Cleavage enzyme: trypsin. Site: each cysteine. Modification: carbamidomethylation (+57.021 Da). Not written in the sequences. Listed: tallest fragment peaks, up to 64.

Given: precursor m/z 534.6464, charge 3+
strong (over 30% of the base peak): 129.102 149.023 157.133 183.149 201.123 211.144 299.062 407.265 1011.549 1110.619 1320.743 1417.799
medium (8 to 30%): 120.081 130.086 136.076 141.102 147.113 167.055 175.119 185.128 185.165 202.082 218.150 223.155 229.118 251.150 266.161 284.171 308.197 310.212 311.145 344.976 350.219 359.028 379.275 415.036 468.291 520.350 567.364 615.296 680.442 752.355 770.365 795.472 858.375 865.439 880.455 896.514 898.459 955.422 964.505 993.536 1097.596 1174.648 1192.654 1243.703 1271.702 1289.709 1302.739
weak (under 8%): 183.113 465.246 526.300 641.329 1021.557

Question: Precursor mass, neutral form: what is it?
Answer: Applying (m/z − 1.00728) × 3 yields 1600.917 Da.

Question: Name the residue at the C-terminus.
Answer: That is lysine (K).

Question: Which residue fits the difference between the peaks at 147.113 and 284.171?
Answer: The spacing of 137.058 matches histidine (H), whose residue mass is 137.059.

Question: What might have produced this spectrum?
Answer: LAPPLVIKEDELHK (99%)

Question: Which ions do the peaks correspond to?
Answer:
147.11,y1
284.17,y2
526.30,y4
641.33,y5
770.37,y6
898.46,y7
1011.55,y8
1110.62,y9
1320.74,y11
1417.80,y12
185.13,b2
129.10,y1-H2O
130.09,y1-NH3
266.16,y2-H2O
752.36,y6-H2O
880.46,y7-H2O
993.54,y8-H2O
1302.74,y11-H2O
157.13,a2
308.20,int. PPL
310.21,int. PLV
407.27,int. PPLV
520.35,int. PPLVI